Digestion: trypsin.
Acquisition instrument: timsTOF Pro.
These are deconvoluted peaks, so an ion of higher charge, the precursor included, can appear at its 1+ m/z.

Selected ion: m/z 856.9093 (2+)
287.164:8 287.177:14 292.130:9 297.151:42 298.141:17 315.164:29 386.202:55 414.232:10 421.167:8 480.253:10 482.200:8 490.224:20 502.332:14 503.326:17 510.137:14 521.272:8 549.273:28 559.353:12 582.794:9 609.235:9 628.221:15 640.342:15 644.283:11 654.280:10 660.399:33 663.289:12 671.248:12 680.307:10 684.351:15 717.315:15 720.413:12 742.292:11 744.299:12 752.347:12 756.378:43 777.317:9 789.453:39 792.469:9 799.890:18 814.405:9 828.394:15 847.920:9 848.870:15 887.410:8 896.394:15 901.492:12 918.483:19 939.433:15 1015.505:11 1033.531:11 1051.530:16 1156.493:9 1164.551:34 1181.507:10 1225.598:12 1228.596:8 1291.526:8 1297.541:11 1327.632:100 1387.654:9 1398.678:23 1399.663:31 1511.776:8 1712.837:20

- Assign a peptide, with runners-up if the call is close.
  NSIAYMDEETGNLKK (confidence 0.99)

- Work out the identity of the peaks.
  y4	502.332
y5 +G	559.353
y6 +T	660.399
y7 +E	789.453
y8 +E	918.483
y9 +D	1033.531
y10 +M	1164.551
y11 +Y	1327.632
y12 +A	1398.678
y13²⁺ +I	756.378
y14²⁺ +S	799.890
b3 +NSI	315.164
b4 +A	386.202
b5 +Y	549.273
b6 +M	680.307
y9-H2O	1015.505
b3-H2O	297.151
b3-NH3	298.141
b6-NH3	663.289
b7-H2O	777.317
a3	287.177
a5	521.272
p-H2O²⁺	847.920

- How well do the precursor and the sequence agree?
  Calculated m/z: 856.9116; error: -2.7 ppm.